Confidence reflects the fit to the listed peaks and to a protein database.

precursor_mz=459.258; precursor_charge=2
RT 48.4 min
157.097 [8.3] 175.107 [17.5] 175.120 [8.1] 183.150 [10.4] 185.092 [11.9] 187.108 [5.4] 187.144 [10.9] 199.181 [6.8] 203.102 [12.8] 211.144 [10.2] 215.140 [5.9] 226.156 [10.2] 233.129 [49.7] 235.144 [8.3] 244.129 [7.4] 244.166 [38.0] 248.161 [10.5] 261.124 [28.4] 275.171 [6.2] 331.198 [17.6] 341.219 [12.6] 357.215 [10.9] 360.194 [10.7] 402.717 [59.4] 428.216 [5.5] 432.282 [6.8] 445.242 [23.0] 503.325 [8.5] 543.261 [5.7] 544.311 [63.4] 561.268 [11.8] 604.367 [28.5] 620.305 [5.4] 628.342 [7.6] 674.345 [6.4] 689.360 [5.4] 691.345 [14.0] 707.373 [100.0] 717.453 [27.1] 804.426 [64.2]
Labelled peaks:
m/z 707.37: y6
m/z 804.43: y7
m/z 544.31: y5
m/z 402.72: y7²⁺
m/z 233.13: internal PY-CO
m/z 244.17: y2
m/z 261.12: internal PY
m/z 445.24: y4
m/z 331.20: y3
m/z 185.09: internal SP
m/z 561.27: internal PYVNS
m/z 360.19: internal PYV
m/z 183.15: a2
m/z 211.14: b2
m/z 226.16: y2-H2O
m/z 157.10: internal SP-CO
m/z 674.35: b6
m/z 428.22: y4-NH3
m/z 689.36: y6-H2O
Peptide candidates:
* IPYVNSPK 0.99
Modified residues: none
Elemental formula: C43H68N10O12
Bonds covered: 6 of 7
Stretches of unproven order: P7-K8

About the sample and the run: The protease used was trypsin. Instrument for these spectra: Q Exactive.